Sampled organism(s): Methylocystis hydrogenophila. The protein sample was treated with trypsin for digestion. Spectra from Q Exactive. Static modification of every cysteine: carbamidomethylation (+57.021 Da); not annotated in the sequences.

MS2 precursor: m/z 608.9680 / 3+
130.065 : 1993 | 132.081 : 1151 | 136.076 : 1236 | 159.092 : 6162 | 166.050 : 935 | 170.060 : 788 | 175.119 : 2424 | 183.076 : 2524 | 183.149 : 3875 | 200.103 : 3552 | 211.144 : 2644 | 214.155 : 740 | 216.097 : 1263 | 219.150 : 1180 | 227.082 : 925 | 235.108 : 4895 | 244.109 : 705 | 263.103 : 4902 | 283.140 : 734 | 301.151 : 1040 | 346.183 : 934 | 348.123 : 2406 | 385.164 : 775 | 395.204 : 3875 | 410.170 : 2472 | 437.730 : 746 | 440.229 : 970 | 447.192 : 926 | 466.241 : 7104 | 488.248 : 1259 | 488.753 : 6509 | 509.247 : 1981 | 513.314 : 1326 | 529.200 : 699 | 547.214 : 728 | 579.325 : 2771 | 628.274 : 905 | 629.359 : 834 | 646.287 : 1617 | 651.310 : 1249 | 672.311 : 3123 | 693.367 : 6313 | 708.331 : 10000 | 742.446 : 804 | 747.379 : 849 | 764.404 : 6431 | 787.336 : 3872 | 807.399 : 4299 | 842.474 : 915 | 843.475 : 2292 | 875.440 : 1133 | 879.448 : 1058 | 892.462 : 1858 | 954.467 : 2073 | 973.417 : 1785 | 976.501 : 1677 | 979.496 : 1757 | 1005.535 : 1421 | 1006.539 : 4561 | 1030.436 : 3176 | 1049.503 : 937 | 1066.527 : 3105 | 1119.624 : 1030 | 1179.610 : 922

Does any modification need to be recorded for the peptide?
The answer is no.

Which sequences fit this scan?
AQTMDVLSSQANLAGYR, near certain

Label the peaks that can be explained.
136.08: immonium Y
175.12: y1
183.08: b2-NH3
200.10: b2
283.14: b3-H2O
301.15: b3
348.12: internal TMD
395.20: y3
447.19: internal TMDV
466.24: y4
547.21: b5
579.33: y5
628.27: b6-H2O
646.29: b6
693.37: y6
747.38: y7-NH3
764.40: y7
875.44: y8-NH3
892.46: y8
979.50: y9
1049.50: y10-NH3
1066.53: y10
1179.61: y11
Probably co-isolated: WGWDYYGNR (2+, m/z 608.76): b2 244.11, y3 346.18, y4 509.25, y5 672.31, y6 787.34, y7 973.42, y8 1030.44